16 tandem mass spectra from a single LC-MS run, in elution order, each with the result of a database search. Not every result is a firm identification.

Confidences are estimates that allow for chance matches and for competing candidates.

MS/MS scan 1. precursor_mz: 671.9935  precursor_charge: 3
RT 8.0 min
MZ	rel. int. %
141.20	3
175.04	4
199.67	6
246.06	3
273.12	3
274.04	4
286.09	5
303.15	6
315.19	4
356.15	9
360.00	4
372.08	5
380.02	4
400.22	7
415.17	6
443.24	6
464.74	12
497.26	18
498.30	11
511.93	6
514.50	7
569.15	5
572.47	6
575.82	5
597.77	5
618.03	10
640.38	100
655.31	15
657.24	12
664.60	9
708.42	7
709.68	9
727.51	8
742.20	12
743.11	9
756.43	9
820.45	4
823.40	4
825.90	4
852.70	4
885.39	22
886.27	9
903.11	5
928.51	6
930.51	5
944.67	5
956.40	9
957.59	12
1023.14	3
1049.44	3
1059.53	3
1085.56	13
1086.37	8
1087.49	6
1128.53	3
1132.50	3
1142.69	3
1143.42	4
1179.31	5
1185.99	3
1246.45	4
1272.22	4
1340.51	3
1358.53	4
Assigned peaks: 303.15 -> y2, 497.26 -> y4, 655.31 -> y6, 928.51 -> y9, 464.74 -> y9++, 1128.53 -> y11, 657.24 -> b5, 756.43 -> b6, 885.39 -> b7, 443.24 -> b7++, 956.40 -> b8, 1085.56 -> b9, 1358.53 -> b12, 640.38 -> b5-NH3, 1340.51 -> b12-H2O, 886.27 -> b7 iso1, 1086.37 -> b9 iso1
Candidate peptides:
#1 RDQEQVEAEGESSAPPRK via the M+1 peak	0.99
Modified residues: none
Formula: C81H133N27O33
Theoretical neutral mass: 2011.9559 Da
Backbone bonds with an ion: 8 of 17
Protein: DET1- and DDB1-associated protein 1 (Dda1, Q9D9Z5)
Position in protein: 72-89
Neutral mass: 2012.959 Da (M+1 peak)
Residues whose order the peaks leave open: R1-Q5, G10-S12, S13-A14, R17-K18

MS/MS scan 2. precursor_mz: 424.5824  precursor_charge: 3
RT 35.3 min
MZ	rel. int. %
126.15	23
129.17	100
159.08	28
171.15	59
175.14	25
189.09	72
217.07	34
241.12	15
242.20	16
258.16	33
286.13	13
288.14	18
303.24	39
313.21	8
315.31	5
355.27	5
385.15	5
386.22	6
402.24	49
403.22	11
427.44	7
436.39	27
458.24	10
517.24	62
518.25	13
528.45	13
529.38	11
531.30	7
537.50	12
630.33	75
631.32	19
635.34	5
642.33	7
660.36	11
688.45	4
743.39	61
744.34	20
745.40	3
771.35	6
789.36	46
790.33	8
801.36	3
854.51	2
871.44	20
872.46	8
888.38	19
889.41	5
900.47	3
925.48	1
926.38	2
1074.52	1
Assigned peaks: 175.14 -> y1, 402.24 -> y3, 517.24 -> y4, 630.33 -> y5, 743.39 -> y6, 871.44 -> y7, 436.39 -> y7++, 528.45 -> y9++, 217.07 -> b2, 642.33 -> b6, 385.15 -> y3-NH3, 189.09 -> a2, 288.14 -> y2 or b3, 403.22 -> y3 iso1, 518.25 -> y4 iso1, 631.32 -> y5 iso1, 744.34 -> y6 iso1, 872.46 -> y7 iso1
Candidate peptides:
#1 SEALKILN[Deamidated]NIR	0.50
#2 SEALKILNN[Deamidated]IR	0.45
The peaks do not settle the modification site.
Neutral mass: 1270.725 Da

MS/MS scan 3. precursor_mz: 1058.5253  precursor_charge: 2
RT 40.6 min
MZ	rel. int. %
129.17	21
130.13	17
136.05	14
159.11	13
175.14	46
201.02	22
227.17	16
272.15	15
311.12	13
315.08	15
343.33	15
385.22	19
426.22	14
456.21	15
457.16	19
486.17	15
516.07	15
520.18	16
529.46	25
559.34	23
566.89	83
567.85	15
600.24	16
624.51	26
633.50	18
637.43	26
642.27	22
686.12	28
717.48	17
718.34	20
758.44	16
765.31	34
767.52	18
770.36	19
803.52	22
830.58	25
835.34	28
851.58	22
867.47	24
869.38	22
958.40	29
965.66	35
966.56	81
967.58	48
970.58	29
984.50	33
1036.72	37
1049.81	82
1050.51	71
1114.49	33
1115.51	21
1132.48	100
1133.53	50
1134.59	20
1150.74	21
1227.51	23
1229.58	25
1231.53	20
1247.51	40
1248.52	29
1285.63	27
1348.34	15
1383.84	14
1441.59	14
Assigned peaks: 175.14 -> y1, 686.12 -> y6, 1132.48 -> y10, 566.89 -> y10++, 1247.51 -> y11, 966.56 -> y17++, 385.22 -> b4, 456.21 -> b5, 642.27 -> b6, 770.36 -> b7, 869.38 -> b8, 984.50 -> b9, 1229.58 -> y11-H2O, 1049.81 -> precursor-H2O++, 159.11 -> Imm-W, 1133.53 -> y10 iso1, 1248.52 -> y11 iso1
Candidate peptides:
#1 IAEAAWQVN[Deamidated]ESTENIGARR	0.99
Modified residues: deamidation on N9
Formula: C89H142N28O32
Theoretical neutral mass: 2115.0345 Da
Precursor error: +0.7 ppm
Backbone bonds with an ion: 9 of 18
Neutral mass: 2115.036 Da
Residues whose order the peaks leave open: I1-A2, E3-A4, E10-E13, N14-R18

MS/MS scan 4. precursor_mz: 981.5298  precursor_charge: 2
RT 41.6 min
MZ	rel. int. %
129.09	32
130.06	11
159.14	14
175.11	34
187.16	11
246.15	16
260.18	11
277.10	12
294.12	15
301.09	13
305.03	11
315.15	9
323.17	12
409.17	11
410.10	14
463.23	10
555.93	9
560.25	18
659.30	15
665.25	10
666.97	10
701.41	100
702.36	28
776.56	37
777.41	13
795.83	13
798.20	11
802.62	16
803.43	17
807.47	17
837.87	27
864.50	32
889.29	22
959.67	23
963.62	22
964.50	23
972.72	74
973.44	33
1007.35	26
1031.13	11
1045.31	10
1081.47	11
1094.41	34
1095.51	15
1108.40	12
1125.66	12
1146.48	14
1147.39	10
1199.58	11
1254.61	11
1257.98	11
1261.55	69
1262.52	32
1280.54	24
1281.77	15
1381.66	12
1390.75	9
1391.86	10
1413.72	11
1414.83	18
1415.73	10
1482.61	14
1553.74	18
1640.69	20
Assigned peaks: 175.11 -> y1, 701.41 -> y7, 1199.58 -> y12, 1553.74 -> y16, 294.12 -> b2, 409.17 -> b3, 864.50 -> b8, 1146.48 -> b11, 1261.55 -> b12, 666.97 -> b13++, 837.87 -> b17++, 277.10 -> b2-NH3, 972.72 -> precursor-H2O++, 973.44 -> precursor-NH3++, 702.36 -> y7 iso1, 1147.39 -> b11 iso1, 1262.52 -> b12 iso1
Candidate peptides:
#1 HRDLLGATNPAN[Deamidated]ALAGTLR	0.98
Modified residues: deamidation on N12
Formula: C83H140N28O27
Theoretical neutral mass: 1961.0443 Da
Precursor error: +0.4 ppm
Backbone bonds with an ion: 9 of 18
Neutral mass: 1961.045 Da
Residues whose order the peaks leave open: H1-R2, L4-A7, N9-A11, L14-T17

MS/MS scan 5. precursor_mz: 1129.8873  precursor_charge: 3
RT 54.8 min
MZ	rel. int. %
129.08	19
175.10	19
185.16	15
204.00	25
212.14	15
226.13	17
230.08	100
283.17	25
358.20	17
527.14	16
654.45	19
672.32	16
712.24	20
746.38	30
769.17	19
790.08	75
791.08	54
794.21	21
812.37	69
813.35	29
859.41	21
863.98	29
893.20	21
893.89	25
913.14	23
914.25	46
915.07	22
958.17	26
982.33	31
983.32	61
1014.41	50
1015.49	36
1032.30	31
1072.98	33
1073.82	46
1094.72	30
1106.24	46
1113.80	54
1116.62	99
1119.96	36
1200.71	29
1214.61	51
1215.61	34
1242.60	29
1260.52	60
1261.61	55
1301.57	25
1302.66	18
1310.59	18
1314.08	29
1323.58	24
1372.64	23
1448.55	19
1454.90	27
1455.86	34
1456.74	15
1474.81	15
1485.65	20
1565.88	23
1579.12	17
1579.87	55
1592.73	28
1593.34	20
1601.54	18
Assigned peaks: 230.08 -> y2, 358.20 -> y6++, 812.37 -> y7, 1014.41 -> y9, 1214.61 -> y11, 1301.57 -> y12, 1372.64 -> y13, 746.38 -> b6, 1260.52 -> b11, 1485.65 -> b13, 893.89 -> b17++, 1579.12 -> b30++, 212.14 -> y2-H2O, 1242.60 -> b11-H2O, 813.35 -> y7 iso1, 1215.61 -> y11 iso1, 1261.61 -> b11 iso1, 1302.66 -> y12 iso1
Candidate peptides:
#1 NYFLAHPMQSAPQGATAQTASTVTTPDRTLPN via the M+1 peak	0.90
Modified residues: none
Formula: C146H228N42O49S
Theoretical neutral mass: 3385.6361 Da
Backbone bonds with an ion: 11 of 31
Neutral mass: 3386.640 Da (M+1 peak)
Residues whose order the peaks leave open: N1-H6, P7-A11, P12-Q13, G14-A17, Q18-T19, T22-V23, D27-L30, P31-N32

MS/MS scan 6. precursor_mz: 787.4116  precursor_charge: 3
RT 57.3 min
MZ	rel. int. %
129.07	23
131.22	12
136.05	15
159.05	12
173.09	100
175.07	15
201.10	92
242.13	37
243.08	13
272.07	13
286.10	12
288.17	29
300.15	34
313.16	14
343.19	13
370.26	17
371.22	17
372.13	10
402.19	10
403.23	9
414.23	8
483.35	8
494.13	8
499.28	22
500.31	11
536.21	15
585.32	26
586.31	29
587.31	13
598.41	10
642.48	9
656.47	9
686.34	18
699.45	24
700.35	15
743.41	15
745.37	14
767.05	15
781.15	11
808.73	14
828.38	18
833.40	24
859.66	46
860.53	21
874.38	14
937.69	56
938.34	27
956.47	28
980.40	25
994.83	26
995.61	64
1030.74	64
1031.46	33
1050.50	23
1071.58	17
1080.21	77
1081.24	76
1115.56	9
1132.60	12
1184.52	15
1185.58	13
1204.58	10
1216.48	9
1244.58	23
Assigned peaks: 175.07 -> y1, 288.17 -> y2, 402.19 -> y3, 499.28 -> y4, 586.31 -> y5, 828.38 -> y7, 956.47 -> y8, 1184.52 -> y10, 767.05 -> y13++, 859.66 -> y15++, 937.69 -> y17++, 1030.74 -> y19++, 1080.21 -> y20++, 201.10 -> b2, 300.15 -> b3, 371.22 -> b4, 173.09 -> a2, 343.19 -> a4, 699.45 -> y6 or b8, 781.15 -> precursor-H2O+++, 136.05 -> Imm-Y, 587.31 -> y5 iso1, 1185.58 -> y10 iso1
Candidate peptides:
#1 TVVADGVGQGYKEVQEISPNLR via the M+1 peak	0.85
Modified residues: none
Formula: C102H167N29O35
Theoretical neutral mass: 2358.2179 Da
Backbone bonds with an ion: 14 of 21
Neutral mass: 2359.213 Da (M+1 peak)
Residues whose order the peaks leave open: T1-V2, G6-V7, G8-Q9, G10-K12, E13-V14, E16-I17

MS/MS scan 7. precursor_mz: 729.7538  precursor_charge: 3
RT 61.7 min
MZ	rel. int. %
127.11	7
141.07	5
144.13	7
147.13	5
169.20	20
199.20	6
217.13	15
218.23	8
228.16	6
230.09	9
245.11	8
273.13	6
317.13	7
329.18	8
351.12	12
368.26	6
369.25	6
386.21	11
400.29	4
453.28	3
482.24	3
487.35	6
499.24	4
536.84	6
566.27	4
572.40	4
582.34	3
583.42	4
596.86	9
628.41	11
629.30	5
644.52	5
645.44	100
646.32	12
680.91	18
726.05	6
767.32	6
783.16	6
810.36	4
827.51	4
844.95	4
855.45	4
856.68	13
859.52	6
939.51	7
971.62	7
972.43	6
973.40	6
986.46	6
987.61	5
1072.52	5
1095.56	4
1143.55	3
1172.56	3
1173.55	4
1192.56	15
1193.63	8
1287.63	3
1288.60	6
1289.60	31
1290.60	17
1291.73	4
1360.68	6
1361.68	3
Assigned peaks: 147.13 -> y1, 317.13 -> y3, 767.32 -> y7, 939.51 -> y9, 1095.56 -> y11, 1192.56 -> y12, 596.86 -> y12++, 1289.60 -> y13, 645.44 -> y13++, 1360.68 -> y14, 680.91 -> y14++, 844.95 -> y17++, 273.13 -> b2, 386.21 -> b3, 499.24 -> b4, 827.51 -> b7, 482.24 -> b4-NH3, 582.34 -> b5-H2O, 810.36 -> b7-NH3, 566.27 -> b11-H2O++, 144.13 -> a1, 245.11 -> a2, 1193.63 -> y12 iso1, 1290.60 -> y13 iso1, 1361.68 -> y14 iso1
Candidate peptides:
#1 K[Carbamyl]TLLTQVAPPGVTAHVVDVAK	0.85
Modified residues: carbamylation on K1
Formula: C98H167N27O29
Theoretical neutral mass: 2186.2423 Da
Precursor error: -1.2 ppm
Backbone bonds with an ion: 11 of 20
Neutral mass: 2186.240 Da
Residues whose order the peaks leave open: K1-T2, T5-V7, G11-V12, T13-A14, H15-D18, V19-A20

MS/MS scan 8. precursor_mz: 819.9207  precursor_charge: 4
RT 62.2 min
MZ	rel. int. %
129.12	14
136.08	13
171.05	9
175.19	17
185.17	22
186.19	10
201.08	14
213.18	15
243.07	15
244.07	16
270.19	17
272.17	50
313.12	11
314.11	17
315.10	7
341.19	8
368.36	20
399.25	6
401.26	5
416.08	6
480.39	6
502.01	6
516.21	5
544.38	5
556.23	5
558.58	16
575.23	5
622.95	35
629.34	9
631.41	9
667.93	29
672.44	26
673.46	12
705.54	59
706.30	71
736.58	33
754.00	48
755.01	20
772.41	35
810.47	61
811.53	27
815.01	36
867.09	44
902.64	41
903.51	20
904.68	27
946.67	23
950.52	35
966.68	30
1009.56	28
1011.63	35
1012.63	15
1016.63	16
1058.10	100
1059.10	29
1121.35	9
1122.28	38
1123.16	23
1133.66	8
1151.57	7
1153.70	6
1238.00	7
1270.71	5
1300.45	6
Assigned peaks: 175.19 -> y1, 368.36 -> y5++, 667.93 -> y11++, 754.00 -> y13++, 810.47 -> y14++, 867.09 -> y15++, 902.64 -> y16++, 966.68 -> y17++, 950.52 -> y24+++, 1011.63 -> y26+++, 243.07 -> b2, 314.11 -> b3, 558.58 -> b9++, 622.95 -> b10++, 672.44 -> b11++, 736.58 -> b12++, 1121.35 -> b20++, 1270.71 -> b23++, 399.25 -> a4, 904.68 -> b16-H2O++ or y23+++, 815.01 -> precursor-H2O++++
Candidate peptides:
#1 LEALHERHEEVQALLGDAQTIADQERFR via the M+2 peak	0.90
#2 LEALHERHEEVQ[Deamidated]ALLGDAQTIADQERFR via the M+1 peak	0.10
Either deamidation, or the instrument picked a heavier isotope.
Modified residues: none
Formula: C140H224N44O47
Theoretical neutral mass: 3273.6491 Da
Backbone bonds with an ion: 14 of 27
Neutral mass: 3275.654 Da (M+2 peak)
Residues whose order the peaks leave open: L1-E2, H5-E9, G16-D17, A18-T20, I21-D23, Q24-F27

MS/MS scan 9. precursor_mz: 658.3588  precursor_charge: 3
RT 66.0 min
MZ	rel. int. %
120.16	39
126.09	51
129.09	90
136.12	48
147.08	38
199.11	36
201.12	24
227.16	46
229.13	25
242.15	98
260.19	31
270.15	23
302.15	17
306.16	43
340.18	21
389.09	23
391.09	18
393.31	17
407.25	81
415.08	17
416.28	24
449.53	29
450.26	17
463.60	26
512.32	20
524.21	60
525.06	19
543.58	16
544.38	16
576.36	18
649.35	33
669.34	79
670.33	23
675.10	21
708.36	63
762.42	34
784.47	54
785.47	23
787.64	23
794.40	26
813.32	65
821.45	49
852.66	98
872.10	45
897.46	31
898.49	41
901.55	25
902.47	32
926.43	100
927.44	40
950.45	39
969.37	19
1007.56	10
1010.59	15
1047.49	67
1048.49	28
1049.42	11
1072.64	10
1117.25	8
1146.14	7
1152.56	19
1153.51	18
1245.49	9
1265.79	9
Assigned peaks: 147.08 -> y1, 260.19 -> y2, 407.25 -> y3, 708.36 -> y6, 821.45 -> y7, 950.45 -> y8, 1047.49 -> y9, 524.21 -> y9++, 852.66 -> y14++, 902.47 -> y15++, 270.15 -> b2, 813.32 -> b6, 926.43 -> b7, 512.32 -> b8++, 1152.56 -> b9, 129.09 -> y1-H2O, 242.15 -> a2 or y2-H2O, 120.16 -> Imm-F, 927.44 -> b7 iso1, 1048.49 -> y9 iso1
Candidate peptides:
#1 K[Acetyl]VEERELPELTAEFIK	0.90
Modified residues: acetylation on K1
Formula: C89H145N21O29
Theoretical neutral mass: 1972.0517 Da
Precursor error: +1.4 ppm
Backbone bonds with an ion: 10 of 15
Neutral mass: 1972.055 Da
Residues whose order the peaks leave open: E3-E6, T11-E13

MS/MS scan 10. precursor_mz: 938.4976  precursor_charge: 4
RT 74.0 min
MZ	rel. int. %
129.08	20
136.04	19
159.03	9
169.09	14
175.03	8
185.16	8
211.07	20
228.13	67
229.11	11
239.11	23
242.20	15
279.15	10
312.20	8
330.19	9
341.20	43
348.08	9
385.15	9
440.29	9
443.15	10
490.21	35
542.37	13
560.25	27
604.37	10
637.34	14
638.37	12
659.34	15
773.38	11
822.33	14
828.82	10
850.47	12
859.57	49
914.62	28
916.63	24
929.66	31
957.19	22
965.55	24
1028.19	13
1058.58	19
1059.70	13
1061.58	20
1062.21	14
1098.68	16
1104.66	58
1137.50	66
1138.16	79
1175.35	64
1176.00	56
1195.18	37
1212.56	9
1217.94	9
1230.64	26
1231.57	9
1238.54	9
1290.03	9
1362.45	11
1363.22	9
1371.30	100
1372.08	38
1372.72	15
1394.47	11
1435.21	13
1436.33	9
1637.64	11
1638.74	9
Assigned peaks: 175.03 -> y1, 637.34 -> y6, 1137.50 -> y11, 773.38 -> y14++, 859.57 -> y16++, 965.55 -> y18++, 1058.58 -> y19++, 1195.18 -> y22++, 1230.64 -> y23++, 1371.30 -> y26++, 914.62 -> y26+++, 1435.21 -> y27++, 1028.19 -> y29+++, 1061.58 -> y30+++, 1104.66 -> y31+++, 1175.35 -> y33+++, 228.13 -> b2, 341.20 -> b3, 440.29 -> b4, 211.07 -> b2-NH3, 136.04 -> Imm-Y, 159.03 -> Imm-W
Candidate peptides:
#1 VQLVETVIKPALAN[Deamidated]GTWVIGDRHDLSTQAYQGGGR	0.70
Neutral mass: 3749.961 Da

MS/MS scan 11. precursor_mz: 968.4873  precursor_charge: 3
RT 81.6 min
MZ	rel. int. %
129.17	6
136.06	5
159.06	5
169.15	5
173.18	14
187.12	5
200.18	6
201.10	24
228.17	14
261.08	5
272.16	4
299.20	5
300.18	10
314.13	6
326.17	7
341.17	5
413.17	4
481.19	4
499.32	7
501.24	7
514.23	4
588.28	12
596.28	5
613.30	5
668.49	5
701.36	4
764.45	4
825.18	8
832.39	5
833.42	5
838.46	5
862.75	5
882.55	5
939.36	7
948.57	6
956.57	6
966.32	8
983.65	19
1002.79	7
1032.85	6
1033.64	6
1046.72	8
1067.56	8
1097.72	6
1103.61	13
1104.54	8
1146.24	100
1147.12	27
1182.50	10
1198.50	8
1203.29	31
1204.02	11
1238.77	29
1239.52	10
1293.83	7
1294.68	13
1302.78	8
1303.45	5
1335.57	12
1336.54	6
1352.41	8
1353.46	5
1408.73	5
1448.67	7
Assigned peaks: none
Candidate peptides: none found
Neutral mass: 2902.440 Da

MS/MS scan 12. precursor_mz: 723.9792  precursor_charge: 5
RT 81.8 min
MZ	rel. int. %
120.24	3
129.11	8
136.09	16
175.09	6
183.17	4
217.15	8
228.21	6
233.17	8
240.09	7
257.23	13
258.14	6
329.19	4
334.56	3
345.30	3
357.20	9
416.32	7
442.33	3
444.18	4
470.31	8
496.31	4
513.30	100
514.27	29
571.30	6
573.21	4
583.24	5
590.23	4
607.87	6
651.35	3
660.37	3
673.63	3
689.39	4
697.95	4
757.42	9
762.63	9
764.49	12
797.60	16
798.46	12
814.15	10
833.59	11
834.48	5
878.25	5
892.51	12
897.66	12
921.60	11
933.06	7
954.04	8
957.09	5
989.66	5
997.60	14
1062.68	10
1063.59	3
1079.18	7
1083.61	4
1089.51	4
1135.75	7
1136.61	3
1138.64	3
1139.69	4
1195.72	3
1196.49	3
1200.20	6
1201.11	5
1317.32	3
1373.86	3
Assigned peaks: none
Candidate peptides: not identified
Neutral mass: 3614.860 Da

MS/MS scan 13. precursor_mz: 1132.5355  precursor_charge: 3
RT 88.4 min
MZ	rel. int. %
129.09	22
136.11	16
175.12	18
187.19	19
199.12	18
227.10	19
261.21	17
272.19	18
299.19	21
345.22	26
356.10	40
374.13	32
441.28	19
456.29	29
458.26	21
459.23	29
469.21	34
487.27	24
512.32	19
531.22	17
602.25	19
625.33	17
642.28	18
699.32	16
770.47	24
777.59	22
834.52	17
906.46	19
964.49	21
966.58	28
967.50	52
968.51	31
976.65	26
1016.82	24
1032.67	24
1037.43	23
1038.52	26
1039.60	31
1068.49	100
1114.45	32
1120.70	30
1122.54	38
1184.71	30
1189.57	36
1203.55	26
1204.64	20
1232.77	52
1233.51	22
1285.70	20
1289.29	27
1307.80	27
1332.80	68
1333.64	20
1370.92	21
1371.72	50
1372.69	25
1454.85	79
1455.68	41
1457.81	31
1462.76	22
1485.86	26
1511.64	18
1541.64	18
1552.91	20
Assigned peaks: 456.29 -> y4, 1462.76 -> y13, 1068.49 -> y19++, 1189.57 -> y21++, 1233.51 -> y22++, 1332.80 -> y24++, 1454.85 -> y26++, 1511.64 -> y27++, 374.13 -> b4, 487.27 -> b5, 602.25 -> b6, 967.50 -> b18++, 129.09 -> y1-H2O, 356.10 -> b4-H2O, 469.21 -> b5-H2O, 459.23 -> a5
Candidate peptides:
#1 GSQTIDESLSELAEQMTIEESSSKDN[Deamidated]EPIVK	0.50
#2 GSQTIDESLSELAEQ[Deamidated]MTIEESSSKDNEPIVK	0.10
The peaks do not settle the modification site.
Neutral mass: 3394.585 Da

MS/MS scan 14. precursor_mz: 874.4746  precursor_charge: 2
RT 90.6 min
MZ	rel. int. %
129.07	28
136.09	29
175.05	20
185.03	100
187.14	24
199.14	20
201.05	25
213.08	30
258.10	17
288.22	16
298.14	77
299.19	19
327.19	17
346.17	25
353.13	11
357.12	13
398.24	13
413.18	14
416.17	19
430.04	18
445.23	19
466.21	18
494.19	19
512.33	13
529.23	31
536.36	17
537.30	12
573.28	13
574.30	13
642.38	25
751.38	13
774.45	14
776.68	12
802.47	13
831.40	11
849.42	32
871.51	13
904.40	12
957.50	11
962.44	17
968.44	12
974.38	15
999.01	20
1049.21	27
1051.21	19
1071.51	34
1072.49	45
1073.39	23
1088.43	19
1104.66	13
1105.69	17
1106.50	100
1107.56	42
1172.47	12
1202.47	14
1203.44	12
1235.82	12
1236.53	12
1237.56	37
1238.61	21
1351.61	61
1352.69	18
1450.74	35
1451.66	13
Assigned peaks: 346.17 -> y3, 445.23 -> y4, 573.28 -> y5, 849.42 -> y7, 962.44 -> y8, 1106.50 -> y10, 1237.56 -> y11, 1351.61 -> y12, 1450.74 -> y13, 185.03 -> b2, 298.14 -> b3, 642.38 -> b6, 129.07 -> y1-H2O, 258.10 -> y2-NH3, 831.40 -> y7-H2O, 494.19 -> b5-NH3, 1107.56 -> y10 iso1, 1238.61 -> y11 iso1, 1352.69 -> y12 iso1, 1451.66 -> y13 iso1
Candidate peptides:
#1 IAIVNMGSLFQ[Deamidated]QVAQK	0.55
#2 IAIVNMGSLFQQ[Deamidated]VAQK	0.40
The peaks do not settle the modification site.
Neutral mass: 1746.935 Da

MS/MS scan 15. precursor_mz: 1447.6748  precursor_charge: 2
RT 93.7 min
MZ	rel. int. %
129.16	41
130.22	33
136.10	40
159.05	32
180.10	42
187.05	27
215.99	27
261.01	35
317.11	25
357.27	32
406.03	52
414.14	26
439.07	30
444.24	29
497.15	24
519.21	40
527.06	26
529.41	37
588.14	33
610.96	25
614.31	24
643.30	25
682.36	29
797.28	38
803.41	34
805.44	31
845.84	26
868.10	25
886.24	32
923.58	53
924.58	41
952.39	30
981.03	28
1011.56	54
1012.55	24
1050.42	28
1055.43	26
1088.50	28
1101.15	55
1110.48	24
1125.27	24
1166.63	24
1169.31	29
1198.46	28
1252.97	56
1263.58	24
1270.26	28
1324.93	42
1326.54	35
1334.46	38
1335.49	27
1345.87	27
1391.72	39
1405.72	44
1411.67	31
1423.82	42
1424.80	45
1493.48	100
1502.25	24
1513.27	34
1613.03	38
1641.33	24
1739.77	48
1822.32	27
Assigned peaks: 682.36 -> y6, 797.28 -> y7, 1011.56 -> y9, 1423.82 -> y13, 1088.50 -> y20++, 1252.97 -> y23++, 261.01 -> b2, 519.21 -> b4, 1270.26 -> b11, 129.16 -> y1-H2O, 215.99 -> y2-H2O, 614.31 -> b5-H2O, 1050.42 -> b9-H2O, 136.10 -> Imm-Y, 1012.55 -> y9 iso1, 1424.80 -> y13 iso1
Candidate peptides:
#1 LM[Oxidation]EEISYDASDLSGQNITIDADYVSK via the M+1 peak	0.85
#2 LM[Oxidation]EEISYDASDLSGQN[Deamidated]ITIDADYVSK	0.05
Either deamidation, or the instrument picked a heavier isotope.
Modified residues: oxidation on M2
Formula: C123H193N29O49S
Theoretical neutral mass: 2892.3223 Da
Backbone bonds with an ion: 9 of 25
Neutral mass: 2893.335 Da (M+1 peak)
Residues whose order the peaks leave open: L1-M2, I5-S6, Y7-D11, L12-S13, G14-I17, T18-I19, A21-K26

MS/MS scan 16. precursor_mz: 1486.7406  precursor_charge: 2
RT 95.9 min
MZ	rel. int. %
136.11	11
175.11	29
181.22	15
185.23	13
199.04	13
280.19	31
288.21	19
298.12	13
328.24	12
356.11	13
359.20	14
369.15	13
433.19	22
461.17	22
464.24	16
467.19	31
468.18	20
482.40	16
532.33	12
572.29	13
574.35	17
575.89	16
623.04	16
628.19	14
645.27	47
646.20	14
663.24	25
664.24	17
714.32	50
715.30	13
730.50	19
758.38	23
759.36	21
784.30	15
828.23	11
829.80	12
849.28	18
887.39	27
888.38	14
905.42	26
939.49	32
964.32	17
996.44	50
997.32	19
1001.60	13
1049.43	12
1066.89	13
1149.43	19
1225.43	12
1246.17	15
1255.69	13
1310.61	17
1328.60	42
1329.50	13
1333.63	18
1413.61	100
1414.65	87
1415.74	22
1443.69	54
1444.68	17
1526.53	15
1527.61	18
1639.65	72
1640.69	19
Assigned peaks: 175.11 -> y1, 288.21 -> y2, 359.20 -> y3, 714.32 -> y6, 939.49 -> y8, 996.44 -> y9, 1328.60 -> y12, 1443.69 -> y13, 1639.65 -> y15, 1246.17 -> y22++, 645.27 -> b6, 758.38 -> b7, 905.42 -> b8, 1333.63 -> b12, 1310.61 -> y12-H2O, 464.24 -> b5-H2O, 887.39 -> b8-H2O, 1413.61 -> b13-NH3, 136.11 -> Imm-Y, 646.20 -> b6 iso1, 715.30 -> y6 iso1, 888.38 -> b8-H2O iso1, 997.32 -> y9 iso1, 1329.50 -> y12 iso1, 1414.65 -> b13-NH3 iso1, 1444.68 -> y13 iso1, 1640.69 -> y15 iso1
Candidate peptides:
#1 AIPTVYLFQN[Deamidated]GQPVDGFQGPQPEEAIR	0.75
#2 AIPTVYLFQNGQ[Deamidated]PVDGFQGPQPEEAIR	0.15
#3 AIPTVYLFQ[Deamidated]NGQPVDGFQGPQPEEAIR	0.05
The peaks do not settle the modification site.
Neutral mass: 2971.467 Da

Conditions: The proteins were cleaved with trypsin. Peptides were fragmented with HCD and the spectra were recorded on Orbitrap Fusion. Low-resolution MS/MS; allow 0.5 m/z on fragment masses.